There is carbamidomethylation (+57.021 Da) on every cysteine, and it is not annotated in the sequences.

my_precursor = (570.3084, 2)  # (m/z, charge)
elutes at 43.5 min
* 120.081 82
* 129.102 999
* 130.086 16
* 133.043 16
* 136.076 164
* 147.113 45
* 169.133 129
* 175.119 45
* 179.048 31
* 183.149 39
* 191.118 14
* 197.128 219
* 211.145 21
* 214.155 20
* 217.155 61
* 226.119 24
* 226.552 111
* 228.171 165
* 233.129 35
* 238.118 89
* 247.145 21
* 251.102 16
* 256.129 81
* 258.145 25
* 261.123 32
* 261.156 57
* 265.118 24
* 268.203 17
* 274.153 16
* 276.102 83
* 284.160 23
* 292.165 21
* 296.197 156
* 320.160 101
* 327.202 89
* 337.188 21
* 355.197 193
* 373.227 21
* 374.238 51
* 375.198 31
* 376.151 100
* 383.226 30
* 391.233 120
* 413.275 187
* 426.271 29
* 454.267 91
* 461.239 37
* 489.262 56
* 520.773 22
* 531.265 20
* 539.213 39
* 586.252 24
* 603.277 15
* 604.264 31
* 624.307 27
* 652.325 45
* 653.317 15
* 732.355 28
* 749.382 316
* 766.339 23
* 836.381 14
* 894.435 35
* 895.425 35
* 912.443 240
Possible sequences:
1. VKYPYDLNK | near certain, 99%
Modified residues: none; Calculated mass: 1138.6023 Da; Precursor error: -0.0 ppm; Share of listed intensity explained: 53%; Protein: Peptide ABC transporter substrate-binding protein (CBS1_06675, A0ABX5QSF3); Position in protein: 373-381; Order not fixed by the main ion series: none
Peaks accounted for: {"129.102": "y(1)-H2O", "130.086": "y(1)-NH3", "136.076": "Y immonium", "147.113": "y(1)", "211.145": "b(2)-NH3", "228.171": "b(2)", "261.156": "y(2)", "373.227": "b(3)-H2O", "374.238": "y(3)", "375.198": "y(6)++", "376.151": "internal PYD", "391.233": "b(3)", "489.262": "y(4)", "520.773": "y(8)++", "539.213": "internal YPYD", "603.277": "internal PYDLN", "652.325": "y(5)", "732.355": "y(6)-NH3", "749.382": "y(6)", "894.435": "y(7)-H2O", "895.425": "y(7)-NH3", "912.443": "y(7)"}

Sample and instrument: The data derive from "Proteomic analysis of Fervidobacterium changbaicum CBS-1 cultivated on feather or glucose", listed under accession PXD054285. Organism(s): Fervidobacterium changbaicum. Sample details: strain: CBS-1; genome: CP026721. Enzyme: trypsin. Analysis was carried out on Orbitrap Exploris 480.